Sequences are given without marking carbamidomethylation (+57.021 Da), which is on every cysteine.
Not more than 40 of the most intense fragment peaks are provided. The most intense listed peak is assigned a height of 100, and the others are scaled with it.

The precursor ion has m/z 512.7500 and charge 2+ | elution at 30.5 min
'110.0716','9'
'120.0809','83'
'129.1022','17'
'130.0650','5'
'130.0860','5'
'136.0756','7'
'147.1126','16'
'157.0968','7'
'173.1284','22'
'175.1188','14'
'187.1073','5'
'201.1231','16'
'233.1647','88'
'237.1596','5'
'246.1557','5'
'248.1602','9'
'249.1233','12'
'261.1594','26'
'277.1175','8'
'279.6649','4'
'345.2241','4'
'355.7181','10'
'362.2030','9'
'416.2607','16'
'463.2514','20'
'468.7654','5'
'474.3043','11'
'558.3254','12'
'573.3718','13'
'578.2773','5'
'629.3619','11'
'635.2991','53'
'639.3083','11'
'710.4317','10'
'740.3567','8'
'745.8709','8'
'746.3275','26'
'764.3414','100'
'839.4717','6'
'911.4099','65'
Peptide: IFEGN[+0.9840]TNTK (almost certain)
Calculated mass: 1023.4873 Da | Mass error: -1.8 ppm | Organism: Homo sapiens | Neutral mass: 1023.485 Da
Peaks accounted for:
  147.1126 y1
  248.1602 y2
  362.2030 y3
  463.2514 y4
  578.2773 y5
  635.2991 y6
  764.3414 y7
  911.4099 y8
  261.1594 b2
  129.1022 y1-H2O
  130.0860 y1-NH3
  746.3275 y7-H2O
  233.1647 a2
  249.1233 int FE-CO
  277.1175 int FE
  120.0809 F immonium

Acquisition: Sample: Homo sapiens. Enzymatic digestion was performed using trypsin. Fragment ions were generated by HCD.